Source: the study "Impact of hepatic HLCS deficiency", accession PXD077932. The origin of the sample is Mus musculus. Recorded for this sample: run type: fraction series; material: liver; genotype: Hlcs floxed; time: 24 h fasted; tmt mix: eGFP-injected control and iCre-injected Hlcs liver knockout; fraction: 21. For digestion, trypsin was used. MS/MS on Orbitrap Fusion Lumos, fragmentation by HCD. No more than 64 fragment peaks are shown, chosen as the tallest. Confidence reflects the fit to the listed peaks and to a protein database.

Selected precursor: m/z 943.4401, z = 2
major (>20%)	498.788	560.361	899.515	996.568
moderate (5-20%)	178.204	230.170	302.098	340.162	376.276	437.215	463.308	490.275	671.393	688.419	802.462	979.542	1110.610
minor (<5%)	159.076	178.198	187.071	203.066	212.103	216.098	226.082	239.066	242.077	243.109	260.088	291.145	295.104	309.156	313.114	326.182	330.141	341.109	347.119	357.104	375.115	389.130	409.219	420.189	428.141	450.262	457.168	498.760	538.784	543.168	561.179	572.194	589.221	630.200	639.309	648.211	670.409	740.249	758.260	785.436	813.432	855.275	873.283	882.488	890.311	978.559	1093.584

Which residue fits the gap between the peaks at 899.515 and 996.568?
The match is proline (P): gap 97.053, residue mass 97.053.

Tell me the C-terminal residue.
Lysine (K)

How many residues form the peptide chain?
The peptide is 16 residues long.

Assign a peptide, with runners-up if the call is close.
DADSGDSQNPPNQPSK[TMT6plex]
How sure: confident, 99%

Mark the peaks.
159.076 [a2]; 187.071 [b2]; 203.066 [int DS]; 212.103 [int NP]; 216.098 [int SQ]; 230.170 [whole tag]; 242.077 [int DSG-H2O]; 243.109 [int QN]; 260.088 [int DSG]; 302.098 [b3]; 309.156 [int NPP]; 330.141 [int SQN]; 340.162 [int QNP]; 347.119 [int SGDS]; 375.115 [int DSGD]; 376.276 [y1]; 389.130 [b4]; 428.141 [b5-H2O]; 437.215 [int QNPP]; 463.308 [y2]; 543.168 [b6-H2O]; 560.361 [y3]; 561.179 [b6]; 630.200 [b7-H2O]; 648.211 [b7]; 670.409 [y4-H2O]; 671.393 [y4-NH3]; 688.419 [y4]; 758.260 [b8-H2O]; 785.436 [y5-NH3]; 802.462 [y5]; 873.283 [b9-NH3]; 882.488 [y6-NH3]; 890.311 [b9]; 899.515 [y6]; 978.559 [y7-H2O]; 979.542 [y7-NH3]; 996.568 [y7]; 1093.584 [y8-NH3]; 1110.610 [y8]

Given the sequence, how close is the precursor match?
Against the calculated m/z of 943.4399, the error is +0.2 ppm.

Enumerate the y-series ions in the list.
y1, y2, y3, y4, y5, y6, y7 and y8.

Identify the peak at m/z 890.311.
The ion b9 gives the peak at m/z 890.311; it corresponds to the first 9 residues (DADSGDSQN), charge 1+.

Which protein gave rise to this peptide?
Trans-Golgi network integral membrane protein 1 (Tgoln1, Q62313), residues 25 to 40 (shared; other genes: 1).